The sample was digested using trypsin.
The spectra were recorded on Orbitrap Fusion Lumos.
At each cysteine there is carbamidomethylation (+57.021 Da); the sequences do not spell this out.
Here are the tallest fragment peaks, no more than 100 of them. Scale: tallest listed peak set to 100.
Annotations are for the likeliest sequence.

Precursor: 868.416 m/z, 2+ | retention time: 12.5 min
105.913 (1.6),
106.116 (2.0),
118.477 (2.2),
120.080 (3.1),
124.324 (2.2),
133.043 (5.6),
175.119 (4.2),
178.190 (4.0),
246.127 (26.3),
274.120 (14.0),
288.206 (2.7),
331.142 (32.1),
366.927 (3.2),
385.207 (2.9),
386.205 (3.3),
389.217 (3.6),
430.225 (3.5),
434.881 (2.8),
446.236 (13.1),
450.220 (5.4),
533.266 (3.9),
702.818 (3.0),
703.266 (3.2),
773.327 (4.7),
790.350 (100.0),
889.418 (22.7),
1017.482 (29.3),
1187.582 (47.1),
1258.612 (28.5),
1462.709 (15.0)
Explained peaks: immonium F = 120.080, a1 = 133.043, y1 = 175.119, a2 = 246.127, b2 = 274.120, b3 = 331.142, internal LGFA = 389.217, y4 = 446.236, y5 = 533.266, y7-NH3 = 773.327, y7 = 790.350, y8 = 889.418, y9 = 1017.482, y11 = 1187.582, y12 = 1258.612, y14 = 1462.709
Leading candidate: CLGFAGLQVPCSPSSR - secure, 99%
Formula: C73H118N22O23S2 | Calculated monoisotopic mass: 1734.8182 Da | Explained intensity: 89% | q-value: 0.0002 | Residues whose order the peaks leave open: C1-L2, G6-L7, P10-C11, P13-S15